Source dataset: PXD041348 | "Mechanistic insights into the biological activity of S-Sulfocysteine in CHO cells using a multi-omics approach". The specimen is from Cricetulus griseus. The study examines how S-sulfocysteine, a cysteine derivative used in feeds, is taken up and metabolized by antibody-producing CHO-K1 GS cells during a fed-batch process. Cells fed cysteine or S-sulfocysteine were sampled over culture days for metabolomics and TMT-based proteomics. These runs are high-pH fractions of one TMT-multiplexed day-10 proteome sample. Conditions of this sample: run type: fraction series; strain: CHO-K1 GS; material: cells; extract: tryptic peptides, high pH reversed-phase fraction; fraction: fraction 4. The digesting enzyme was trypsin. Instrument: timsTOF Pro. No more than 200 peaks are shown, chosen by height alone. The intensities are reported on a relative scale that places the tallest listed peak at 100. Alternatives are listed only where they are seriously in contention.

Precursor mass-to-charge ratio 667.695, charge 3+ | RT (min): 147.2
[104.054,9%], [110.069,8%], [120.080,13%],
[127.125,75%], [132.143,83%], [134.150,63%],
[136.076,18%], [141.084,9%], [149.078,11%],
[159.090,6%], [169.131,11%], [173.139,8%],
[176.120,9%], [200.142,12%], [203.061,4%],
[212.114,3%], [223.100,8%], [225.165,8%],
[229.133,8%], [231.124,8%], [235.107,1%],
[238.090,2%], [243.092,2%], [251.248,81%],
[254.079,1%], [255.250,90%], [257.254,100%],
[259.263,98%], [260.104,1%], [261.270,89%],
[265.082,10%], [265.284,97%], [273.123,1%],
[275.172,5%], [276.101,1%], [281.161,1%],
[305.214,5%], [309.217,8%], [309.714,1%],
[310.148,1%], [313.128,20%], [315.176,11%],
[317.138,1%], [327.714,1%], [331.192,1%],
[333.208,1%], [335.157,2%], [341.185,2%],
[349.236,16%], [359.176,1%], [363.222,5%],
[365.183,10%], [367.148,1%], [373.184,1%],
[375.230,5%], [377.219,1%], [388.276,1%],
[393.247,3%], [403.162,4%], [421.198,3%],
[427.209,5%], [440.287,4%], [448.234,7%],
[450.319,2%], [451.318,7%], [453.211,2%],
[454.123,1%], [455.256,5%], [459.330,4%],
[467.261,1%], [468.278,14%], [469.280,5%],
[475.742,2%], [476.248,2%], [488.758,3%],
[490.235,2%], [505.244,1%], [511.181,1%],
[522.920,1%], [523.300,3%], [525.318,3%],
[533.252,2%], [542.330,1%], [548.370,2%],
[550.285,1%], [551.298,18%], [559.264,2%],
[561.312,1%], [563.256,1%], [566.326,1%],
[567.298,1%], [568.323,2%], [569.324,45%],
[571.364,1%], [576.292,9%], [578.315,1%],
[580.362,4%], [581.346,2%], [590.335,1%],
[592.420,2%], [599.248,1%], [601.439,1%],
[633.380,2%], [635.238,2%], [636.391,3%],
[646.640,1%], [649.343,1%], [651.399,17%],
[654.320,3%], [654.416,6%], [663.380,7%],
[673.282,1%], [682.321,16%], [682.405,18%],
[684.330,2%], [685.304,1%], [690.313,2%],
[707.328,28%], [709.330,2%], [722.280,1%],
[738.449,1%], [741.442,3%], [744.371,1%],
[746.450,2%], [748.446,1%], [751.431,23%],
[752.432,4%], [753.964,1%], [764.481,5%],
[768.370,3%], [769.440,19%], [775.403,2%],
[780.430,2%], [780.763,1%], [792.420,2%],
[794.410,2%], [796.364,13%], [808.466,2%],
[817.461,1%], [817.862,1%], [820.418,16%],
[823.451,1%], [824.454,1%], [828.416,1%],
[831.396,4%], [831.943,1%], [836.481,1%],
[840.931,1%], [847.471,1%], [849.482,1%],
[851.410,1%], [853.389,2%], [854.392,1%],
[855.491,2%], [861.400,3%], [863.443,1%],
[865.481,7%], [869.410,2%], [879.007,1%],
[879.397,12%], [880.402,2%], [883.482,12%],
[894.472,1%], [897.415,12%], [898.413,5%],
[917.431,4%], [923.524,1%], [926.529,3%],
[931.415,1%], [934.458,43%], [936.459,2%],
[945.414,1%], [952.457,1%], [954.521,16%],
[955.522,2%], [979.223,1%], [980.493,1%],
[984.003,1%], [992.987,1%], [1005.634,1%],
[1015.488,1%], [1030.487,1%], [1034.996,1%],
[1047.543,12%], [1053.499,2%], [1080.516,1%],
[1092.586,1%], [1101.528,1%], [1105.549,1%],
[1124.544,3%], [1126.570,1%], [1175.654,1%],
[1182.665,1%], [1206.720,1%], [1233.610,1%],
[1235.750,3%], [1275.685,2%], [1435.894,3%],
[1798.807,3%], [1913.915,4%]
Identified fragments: 448.234 (y3 +IC(cam)R); 576.292 (y4 +Q); 707.328 (y5 +M); 820.418 (y6 +L); 934.458 (y7 +N); 1047.543 (y8 +L); 468.278 (b1 +(tmtpro)-Y); 569.324 (b2 +T); 682.405 (b3 +I); 769.440 (b4 +S); 883.482 (b5 +N); 954.521 (b6 +A); 317.138 (y2-H2O); 559.264 (y4-NH3); 917.431 (y7-NH3); 751.431 (b4-H2O); 865.481 (b5-H2O); 440.287 (a1); 654.416 (a3); 741.442 (a4); 855.491 (a5); 926.529 (a6); 359.176 (int(NLM)); 104.054 (Imm-M); 136.076 (Imm-Y); 305.214 (intact tag); 127.125 (reporter ion); 132.143 (reporter ion); 134.150 (reporter ion); 469.280 (b1 isotope); 752.432 (b4-H2O isotope); 955.522 (b6 isotope)
Possible peptides:
1) (tmtpro)-YTISNALNLMQIC(cam)R [99%]
PTMs: a TMTpro tag on the N-terminus and carbamidomethylation on C13
Formula: C80[13C]7H146N22[15N]2O25S2
Calculated mass: 2000.0508 Da
Intensity explained: 34%
Bond coverage: 11 of 13
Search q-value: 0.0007
Precursor neutral mass: 2000.063 Da